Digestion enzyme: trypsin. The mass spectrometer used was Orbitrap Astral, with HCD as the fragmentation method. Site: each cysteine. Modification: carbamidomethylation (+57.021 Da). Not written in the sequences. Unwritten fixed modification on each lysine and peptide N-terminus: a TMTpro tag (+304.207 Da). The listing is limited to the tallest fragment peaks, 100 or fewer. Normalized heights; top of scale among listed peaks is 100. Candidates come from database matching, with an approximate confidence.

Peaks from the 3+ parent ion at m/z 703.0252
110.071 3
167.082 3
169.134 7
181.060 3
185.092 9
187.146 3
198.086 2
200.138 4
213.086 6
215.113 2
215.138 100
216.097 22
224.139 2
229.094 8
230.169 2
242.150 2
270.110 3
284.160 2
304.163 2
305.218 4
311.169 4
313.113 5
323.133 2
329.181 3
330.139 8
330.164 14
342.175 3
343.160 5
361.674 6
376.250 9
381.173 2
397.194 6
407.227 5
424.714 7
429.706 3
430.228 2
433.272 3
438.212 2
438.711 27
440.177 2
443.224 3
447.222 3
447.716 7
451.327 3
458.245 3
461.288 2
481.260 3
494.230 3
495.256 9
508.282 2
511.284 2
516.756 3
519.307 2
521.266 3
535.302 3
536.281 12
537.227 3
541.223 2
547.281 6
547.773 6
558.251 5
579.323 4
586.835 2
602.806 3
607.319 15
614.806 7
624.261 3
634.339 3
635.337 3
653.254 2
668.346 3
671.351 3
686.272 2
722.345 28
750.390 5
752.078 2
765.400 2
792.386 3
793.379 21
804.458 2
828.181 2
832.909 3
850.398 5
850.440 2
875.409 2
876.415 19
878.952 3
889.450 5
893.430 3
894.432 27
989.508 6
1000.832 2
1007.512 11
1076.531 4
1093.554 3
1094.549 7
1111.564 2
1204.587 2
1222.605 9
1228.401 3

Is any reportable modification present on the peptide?
No modifications to list.

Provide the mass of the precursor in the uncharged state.
2106.054 Da = 3 × (m/z − 1.00728).

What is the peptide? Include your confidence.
{"ACADATLSQITNNIDPV": "almost certain"}

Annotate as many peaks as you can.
{"y2": 215.138, "y3": 330.164, "b1": 376.250, "b2": 536.281, "b3": 607.319, "b4": 722.345, "b5": 793.379, "b6": 894.432, "b7": 1007.512, "b8": 1094.549, "b9": 1222.605, "b6-H2O": 876.415, "b7-H2O": 989.508, "b8-H2O": 1076.531, "b9-H2O": 1204.587, "a2": 508.282, "a3": 579.323, "int. DP-CO": 185.092, "int. SQ-H2O": 198.086, "int. DP": 213.086, "int. SQ": 216.097, "int. NN": 229.094, "int. QI": 242.150, "int. LSQ-H2O": 311.169, "int. LSQ": 329.181, "int. TNN": 330.139, "int. NNI": 342.175, "int. NID": 343.160, "int. TLSQ": 430.228, "int. ITNN": 443.224}

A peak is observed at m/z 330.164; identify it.
m/z: 330.164 | Ion: y3 | Description: the last 3 residues (DPV), charge 1+

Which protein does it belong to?
Guanine nucleotide-binding protein G(I)/G(S)/G(T) subunit beta-1 (GNB1, P62873), residues 24 to 40.

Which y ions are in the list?
y2 and y3.